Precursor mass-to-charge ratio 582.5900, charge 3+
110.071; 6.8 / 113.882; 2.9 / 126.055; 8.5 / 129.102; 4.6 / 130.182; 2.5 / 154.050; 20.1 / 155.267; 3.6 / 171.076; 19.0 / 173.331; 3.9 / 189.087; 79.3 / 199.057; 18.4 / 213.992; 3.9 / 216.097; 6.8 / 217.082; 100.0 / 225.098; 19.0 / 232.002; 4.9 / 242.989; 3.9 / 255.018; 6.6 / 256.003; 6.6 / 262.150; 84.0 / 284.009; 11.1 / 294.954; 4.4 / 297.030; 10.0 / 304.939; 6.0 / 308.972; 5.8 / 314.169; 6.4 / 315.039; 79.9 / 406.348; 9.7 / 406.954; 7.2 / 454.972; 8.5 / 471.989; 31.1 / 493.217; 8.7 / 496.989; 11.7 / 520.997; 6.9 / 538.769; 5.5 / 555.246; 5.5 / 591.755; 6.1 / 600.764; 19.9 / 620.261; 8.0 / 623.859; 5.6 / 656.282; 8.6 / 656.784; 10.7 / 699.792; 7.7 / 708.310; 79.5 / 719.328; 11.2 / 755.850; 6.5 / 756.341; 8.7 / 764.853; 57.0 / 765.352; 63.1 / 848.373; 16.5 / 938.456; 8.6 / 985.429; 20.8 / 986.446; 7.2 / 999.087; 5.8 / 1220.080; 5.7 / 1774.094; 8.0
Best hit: SELSQSQHEVNEDSR at M+1
Confidence in the match: 0.75
Lower-ranked matches: SELSQ[Deamidated]SQHEVNEDSR, probability 0.15
Deamidation and a 13C precursor both add about 1 Da.
Protein: Colorectal mutant cancer protein (MCC, P23508)
Residues: 115-129
Identified fragments under the best match: 110.071 immonium H, 189.087 a2+, 216.097 SQ internal, 217.082 b2+, 262.150 y2+, 493.217 y8++, 591.755 y10-H2O++, 600.764 y10++, 620.261 y5+, 656.282 y11-NH3++, 656.784 y11-NH3++ isotope, 699.792 y12-NH3++, 708.310 y12++, 719.328 y6+, 755.850 y13-H2O++, 756.341 y13-NH3++, 764.853 y13++, 765.352 y13++ isotope, 848.373 y7+, 985.429 y8+

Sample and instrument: Taxonomy: Homo sapiens. Digested with trypsin. Which fragmentation method? HCD.